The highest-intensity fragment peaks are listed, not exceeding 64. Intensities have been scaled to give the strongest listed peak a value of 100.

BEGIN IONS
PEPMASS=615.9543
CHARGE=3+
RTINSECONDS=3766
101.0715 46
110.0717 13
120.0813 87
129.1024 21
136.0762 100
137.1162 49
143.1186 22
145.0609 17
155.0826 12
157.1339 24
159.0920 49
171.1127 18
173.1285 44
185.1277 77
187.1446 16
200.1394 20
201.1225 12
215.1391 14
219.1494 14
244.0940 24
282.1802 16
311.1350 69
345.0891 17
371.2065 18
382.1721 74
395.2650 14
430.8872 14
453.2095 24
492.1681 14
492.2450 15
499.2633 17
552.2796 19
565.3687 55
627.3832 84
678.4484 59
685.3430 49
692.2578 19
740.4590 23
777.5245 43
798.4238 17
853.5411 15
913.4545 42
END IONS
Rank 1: M(+15.99)TDQEAIQDLWQWR(+10.01)
Confidence: 99%
Mods: oxidation on M1 and a heavy SILAC label on R14 | Monoisotopic mass: 1844.8391 Da | Precursor mass error: +1.1 ppm | Matched intensity: 25% | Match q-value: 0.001 | Protein match: Nucleophosmin (NPM1, P06748) | Protein positions: 278-291 | Order taken from the database: M1-Q4, E5-A6, I7-Q8
Fragment annotation:
- imm Q, 101.0715
- imm W, 159.0920
- y(1), 185.1277
- y(2), 371.2065
- b(4), 492.1681
- y(3), 499.2633
- y(4), 685.3430
- b(6), 692.2578
- y(5), 798.4238
- y(6), 913.4545

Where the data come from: Sample details: organism: Homo sapiens; hepatitis C virus; strain: Huh7.5; material: cell lysate streptavidin pull-down; extract: biotinylated proteins, streptavidin enrichment, in-gel trypsin digest. Digestion was done with trypsin. Mass spectrometer: Q Exactive. Fragmentation method: HCD.